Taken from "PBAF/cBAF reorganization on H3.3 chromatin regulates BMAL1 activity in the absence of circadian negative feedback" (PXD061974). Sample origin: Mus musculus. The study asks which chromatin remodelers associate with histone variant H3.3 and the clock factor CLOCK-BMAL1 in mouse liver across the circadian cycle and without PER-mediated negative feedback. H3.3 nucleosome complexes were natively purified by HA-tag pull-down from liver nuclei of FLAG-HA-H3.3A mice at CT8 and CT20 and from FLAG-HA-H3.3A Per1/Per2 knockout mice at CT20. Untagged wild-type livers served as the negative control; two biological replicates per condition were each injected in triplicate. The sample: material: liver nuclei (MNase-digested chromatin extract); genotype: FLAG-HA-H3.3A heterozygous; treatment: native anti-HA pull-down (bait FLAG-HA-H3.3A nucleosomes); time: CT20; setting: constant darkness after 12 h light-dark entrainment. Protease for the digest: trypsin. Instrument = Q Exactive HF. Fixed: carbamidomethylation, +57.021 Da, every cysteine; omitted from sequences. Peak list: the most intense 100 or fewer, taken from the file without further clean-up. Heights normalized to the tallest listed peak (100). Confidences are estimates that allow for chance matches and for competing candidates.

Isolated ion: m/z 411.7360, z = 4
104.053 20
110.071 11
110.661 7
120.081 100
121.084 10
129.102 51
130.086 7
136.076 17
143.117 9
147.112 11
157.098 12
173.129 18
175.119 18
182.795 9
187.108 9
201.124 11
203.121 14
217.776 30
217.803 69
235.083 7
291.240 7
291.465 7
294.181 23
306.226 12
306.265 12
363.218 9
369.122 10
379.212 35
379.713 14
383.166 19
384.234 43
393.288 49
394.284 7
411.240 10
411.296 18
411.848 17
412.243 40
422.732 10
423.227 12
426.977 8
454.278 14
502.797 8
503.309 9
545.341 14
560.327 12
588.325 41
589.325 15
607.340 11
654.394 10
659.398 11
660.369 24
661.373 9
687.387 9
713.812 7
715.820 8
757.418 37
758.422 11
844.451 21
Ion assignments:
y1	175.12
y4	545.34
y5	660.37
y6	757.42
y6 2+	379.21
y7	844.45
y7 2+	422.73
b3	384.23
b5	588.33
b6	687.39
b2-NH3 2+	120.08
a5	560.33
a6	659.40
y6 2+ iso1	379.71
b5 iso1	589.33
y5 iso1	661.37
y6 iso1	758.42
Proposed peptide: RVQFGVLSPDELKR [99%]
Formula: C73H122N22O21
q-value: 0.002
Organism: Mus musculus
Order taken from the database: R1-Q3, F4-G5, E11-K13